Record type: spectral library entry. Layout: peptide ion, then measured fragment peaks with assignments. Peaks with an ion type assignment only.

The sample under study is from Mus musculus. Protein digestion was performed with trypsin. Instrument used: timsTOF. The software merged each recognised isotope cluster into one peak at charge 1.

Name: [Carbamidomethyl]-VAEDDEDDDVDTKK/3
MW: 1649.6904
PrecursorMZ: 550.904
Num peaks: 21
129.103 999 a1
130.086 47 y1-NH3
147.113 77 y1
200.140 239 a2
228.135 124 b2
275.208 52 y2
342.093 48 internal EDD-H2O
357.177 85 b3
360.104 40 internal EDD
376.256 118 y3
491.284 115 y4
587.232 45 b5
590.347 55 y5
705.379 69 y6
820.407 104 y7
935.434 118 y8
1064.472 33 y9
1179.510 34 y10
1294.531 100 y11
1405.566 42 y12-H2O
1494.607 30 y13
Match confidence: highly likely, 85%

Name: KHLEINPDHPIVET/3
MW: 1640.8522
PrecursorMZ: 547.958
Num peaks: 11
120.066 999 y1
231.098 544 y2-H2O
266.161 170 b2
330.167 150 y3-H2O
379.248 79 b3
621.373 95 b5
947.496 182 b8
1084.555 536 b9
1181.602 255 b10
1266.696 312 a11
1294.694 285 b11
Match confidence: almost certain, 99%